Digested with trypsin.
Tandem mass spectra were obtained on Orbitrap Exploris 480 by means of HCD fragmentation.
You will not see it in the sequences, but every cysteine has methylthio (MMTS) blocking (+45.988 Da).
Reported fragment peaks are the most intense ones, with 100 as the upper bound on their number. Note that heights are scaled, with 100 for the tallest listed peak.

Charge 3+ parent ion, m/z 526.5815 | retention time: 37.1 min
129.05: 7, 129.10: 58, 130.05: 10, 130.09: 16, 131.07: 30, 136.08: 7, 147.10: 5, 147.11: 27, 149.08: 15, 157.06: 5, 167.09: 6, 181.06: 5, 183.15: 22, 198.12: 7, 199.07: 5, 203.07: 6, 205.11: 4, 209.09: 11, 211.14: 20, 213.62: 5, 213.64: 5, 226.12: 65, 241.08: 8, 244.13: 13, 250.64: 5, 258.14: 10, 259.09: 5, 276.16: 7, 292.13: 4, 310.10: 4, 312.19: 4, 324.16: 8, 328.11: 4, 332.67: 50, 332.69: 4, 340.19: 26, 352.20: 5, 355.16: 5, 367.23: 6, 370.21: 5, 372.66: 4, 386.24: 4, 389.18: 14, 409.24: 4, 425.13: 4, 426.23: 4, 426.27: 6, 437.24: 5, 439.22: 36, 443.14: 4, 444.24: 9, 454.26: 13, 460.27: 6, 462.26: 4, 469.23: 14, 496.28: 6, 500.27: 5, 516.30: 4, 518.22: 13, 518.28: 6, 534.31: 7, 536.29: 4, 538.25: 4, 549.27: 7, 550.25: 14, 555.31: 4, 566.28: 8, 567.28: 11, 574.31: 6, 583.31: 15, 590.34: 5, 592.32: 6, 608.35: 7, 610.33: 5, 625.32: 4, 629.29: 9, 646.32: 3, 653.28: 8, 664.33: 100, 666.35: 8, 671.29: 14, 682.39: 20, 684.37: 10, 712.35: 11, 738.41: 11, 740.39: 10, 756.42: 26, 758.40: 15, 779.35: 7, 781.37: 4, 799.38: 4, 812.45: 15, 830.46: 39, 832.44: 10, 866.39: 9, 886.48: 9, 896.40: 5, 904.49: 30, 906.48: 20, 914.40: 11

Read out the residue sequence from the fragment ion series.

A neutral mass of 1576.723 Da follows from the precursor at m/z 526.5815 with charge 3+.

We read the y series from the C-terminus, starting from water plus a proton (19.018):
y1 147.11: +128.09 = K
y2 276.16: +129.05 = E
y3 439.22: +163.06 = Y
y4 567.28: +128.06 = Q
y5 664.33: +97.05 = P
y6 779.35: +115.02 = D
y7 866.39: +87.04 = S
Spacing between the final y ion and MH+: 711.34 = a gap, not read here

The b ions, taken from the N-terminus, build up from a proton (1.007):
b2 244.13: +243.12 = a mass that would fit D + K, or R + S
b4 454.26: +210.13 = a mass that would fit L/I + P
b5 583.31: +129.05 = E
b6 712.35: +129.04 = E
b7 799.38: +87.03 = S
b8 914.40: +115.02 = D

That gives (243.12 Da)(210.13 Da)EESDPQYEK; these steps do not settle the rest.

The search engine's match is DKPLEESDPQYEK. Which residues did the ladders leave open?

Gap 243.12 -> DK (243.122)
Gap 210.13 -> PL (210.137)
Peptide mass: 1576.726 Da (calculated).

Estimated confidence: secure
Annotation: 664.33: y5, 226.12: b2-H2O, 129.10: y1-H2O, 332.67: y5++, 439.22: y3, 147.11: y1, 340.19: internal PLE, 130.09: y1-NH3, 583.31: b5, 389.18: internal PQY, 469.23: internal PLEE, 671.29: internal PLEESD, 550.25: y4-NH3, 518.22: internal PQYE, 244.13: b2, 454.26: b4, 567.28: y4, 712.35: b6, 914.40: b8, 258.14: y2-H2O, 866.39: y7, 324.16: b3-NH3, 566.28: b5-NH3, 549.27: y4-H2O, 136.08: immonium Y, 779.35: y6, 276.16: y2, 426.27: a4, 896.40: b8-H2O, 437.24: b4-NH3, 799.38: b7, 781.37: b7-H2O, 555.31: a5, 646.32: y5-H2O